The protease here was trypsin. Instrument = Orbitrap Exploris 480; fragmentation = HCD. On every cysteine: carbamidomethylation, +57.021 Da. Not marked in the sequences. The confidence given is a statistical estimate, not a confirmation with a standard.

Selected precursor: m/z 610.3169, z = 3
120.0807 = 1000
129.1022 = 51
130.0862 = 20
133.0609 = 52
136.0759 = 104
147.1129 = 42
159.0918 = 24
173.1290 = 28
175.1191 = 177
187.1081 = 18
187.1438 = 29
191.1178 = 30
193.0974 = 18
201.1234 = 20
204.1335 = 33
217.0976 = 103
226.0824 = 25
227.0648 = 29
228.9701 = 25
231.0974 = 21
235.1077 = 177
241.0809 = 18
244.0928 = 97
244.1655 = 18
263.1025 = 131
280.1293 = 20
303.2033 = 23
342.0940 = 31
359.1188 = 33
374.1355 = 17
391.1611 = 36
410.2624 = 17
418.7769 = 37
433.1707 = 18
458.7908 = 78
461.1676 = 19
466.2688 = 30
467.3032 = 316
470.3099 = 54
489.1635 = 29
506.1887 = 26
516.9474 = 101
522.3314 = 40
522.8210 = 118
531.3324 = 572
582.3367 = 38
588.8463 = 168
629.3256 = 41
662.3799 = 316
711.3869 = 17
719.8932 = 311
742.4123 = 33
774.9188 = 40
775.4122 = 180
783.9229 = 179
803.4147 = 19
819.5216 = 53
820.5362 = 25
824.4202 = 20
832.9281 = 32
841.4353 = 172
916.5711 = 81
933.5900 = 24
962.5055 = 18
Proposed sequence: FDQDFDQPPLRPVVR - firm
PTMs: none
Chemical formula: C83H125N23O24
Calculated mass: 1827.9268 Da
Error: +1.1 ppm
Share of listed intensity explained: 79%
Bonds covered: 10 of 14
Neutral mass: 1827.929 Da
Order not fixed by the main ion series: P9-R11, P12-V14
Fragment assignments:
* 120.0807 = immonium F
* 175.1191 = y1
* 235.1077 = a2
* 244.0928 = int. DQ
* 263.1025 = b2
* 359.1188 = int. DQD
* 374.1355 = b3-NH3
* 391.1611 = b3
* 410.2624 = y7-NH3 2+
* 418.7769 = y7 2+
* 458.7908 = y8-NH3 2+
* 467.3032 = y8 2+
* 470.3099 = y4
* 489.1635 = b4-NH3
* 506.1887 = b4
* 522.8210 = y9-NH3 2+
* 531.3324 = y9 2+
* 588.8463 = y10 2+
* 662.3799 = y11 2+
* 711.3869 = y12-NH3 2+
* 719.8932 = y12 2+
* 774.9188 = y13-H2O 2+
* 775.4122 = y13-NH3 2+
* 783.9229 = y13 2+
* 819.5216 = y7-NH3
* 832.9281 = y14-NH3 2+
* 841.4353 = y14 2+
* 916.5711 = y8-NH3